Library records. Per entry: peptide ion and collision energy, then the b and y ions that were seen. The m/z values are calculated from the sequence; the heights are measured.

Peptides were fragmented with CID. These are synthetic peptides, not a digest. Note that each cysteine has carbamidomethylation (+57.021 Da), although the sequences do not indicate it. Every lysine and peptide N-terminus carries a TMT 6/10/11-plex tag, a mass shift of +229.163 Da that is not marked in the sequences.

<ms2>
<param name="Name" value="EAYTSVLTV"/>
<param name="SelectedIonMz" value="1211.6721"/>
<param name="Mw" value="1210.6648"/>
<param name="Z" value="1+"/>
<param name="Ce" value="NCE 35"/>
<mz>359.213 430.250 593.313 694.361 781.393 782.429 880.461 993.545 1094.593</mz>
<intensity>0.020 0.050 0.140 0.150 0.310 0.020 0.640 1.000 0.560</intensity>
<label>"b1" "b2" "b3" "b4" "b5" "y7" "b6" "b7" "b8"</label>
</ms2>

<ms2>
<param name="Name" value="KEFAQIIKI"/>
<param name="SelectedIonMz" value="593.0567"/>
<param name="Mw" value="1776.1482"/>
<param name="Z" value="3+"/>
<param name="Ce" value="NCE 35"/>
<mz>294.218 358.268 432.273 467.792 489.360 531.350 602.444 644.905 715.528 716.471 843.586 863.539 914.624 934.576 1061.692 1062.635 1175.719 1190.735 1288.803</mz>
<intensity>0.030 0.230 0.240 0.210 0.310 1.000 0.330 0.280 0.200 0.080 0.100 0.020 0.070 0.050 0.050 0.070 0.020 0.020 0.020</intensity>
<label>"b1++" "y4++" "b3++" "b4++" "y2" "y7++" "y3" "b7++" "y4" "b2" "y5" "b3" "y6" "b4" "y7" "b5" "b6" "y8" "b7"</label>
</ms2>

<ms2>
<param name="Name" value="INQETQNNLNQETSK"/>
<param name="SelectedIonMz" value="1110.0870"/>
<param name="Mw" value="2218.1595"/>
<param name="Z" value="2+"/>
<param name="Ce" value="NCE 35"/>
<mz>343.254 376.276 457.297 463.308 564.355 585.356 693.398 714.398 815.446 821.457 935.500 938.964 943.505 1048.584 1057.548 1162.627 1171.590 1276.669 1284.675 1398.718 1404.728 1505.776 1526.776 1634.818 1655.819 1756.866 1762.877 1843.898 1876.920</mz>
<intensity>0.147 0.293 0.213 0.440 0.707 0.373 0.507 1.000 0.413 0.453 0.933 0.027 0.653 0.626 0.586 0.573 0.520 0.787 0.547 0.440 0.347 0.787 0.320 0.240 0.453 0.173 0.107 0.173 0.320</intensity>
<label>"b1" "y1" "b2" "y2" "y3" "b3" "y4" "b4" "b5" "y5" "y6" "y14++" "b6" "y7" "b7" "y8" "b8" "y9" "b9" "b10" "y10" "y11" "b11" "y12" "b12" "b13" "y13" "b14" "y14"</label>
</ms2>